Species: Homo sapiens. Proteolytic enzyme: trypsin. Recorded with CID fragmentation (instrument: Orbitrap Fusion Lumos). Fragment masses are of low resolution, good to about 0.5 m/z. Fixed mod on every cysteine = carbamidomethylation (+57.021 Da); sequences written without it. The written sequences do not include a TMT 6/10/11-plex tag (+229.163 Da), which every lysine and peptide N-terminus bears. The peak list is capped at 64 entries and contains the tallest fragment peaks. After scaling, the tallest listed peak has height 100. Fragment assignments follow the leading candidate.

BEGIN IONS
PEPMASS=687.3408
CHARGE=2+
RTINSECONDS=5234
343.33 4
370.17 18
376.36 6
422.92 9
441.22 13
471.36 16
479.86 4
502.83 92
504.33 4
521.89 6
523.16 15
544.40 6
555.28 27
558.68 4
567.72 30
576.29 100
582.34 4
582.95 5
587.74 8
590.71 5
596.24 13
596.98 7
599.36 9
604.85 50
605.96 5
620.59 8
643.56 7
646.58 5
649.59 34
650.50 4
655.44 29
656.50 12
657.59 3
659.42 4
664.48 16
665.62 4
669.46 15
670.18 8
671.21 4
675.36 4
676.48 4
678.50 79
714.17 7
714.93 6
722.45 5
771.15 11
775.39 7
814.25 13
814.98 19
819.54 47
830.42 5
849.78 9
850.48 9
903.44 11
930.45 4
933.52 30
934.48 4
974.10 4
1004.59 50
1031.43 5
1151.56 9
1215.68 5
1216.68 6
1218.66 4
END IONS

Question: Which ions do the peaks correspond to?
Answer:
  370.17 y3 +M[Oxidation]GF
  441.22 y4 +A
  555.28 y5 +N
  775.39 y7 +GY
  903.44 y8 +Q
  1031.43 y9 +Q
  343.33 b1 +L
  471.36 b2 +Q
  599.36 b3 +Q
  819.54 b5 +GY
  933.52 b6 +N
  1004.59 b7 +A
  1151.56 b8 +M[Oxidation]
  582.34 b3-17
  678.50 parent-18^2
  934.48 b6 13C

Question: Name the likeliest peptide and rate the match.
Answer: LQQGYNAM[Oxidation]GF
ID confidence: 99%
Could also be: none found

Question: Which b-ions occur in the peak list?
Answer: b1, b2, b3, b5, b6, b7 and b8.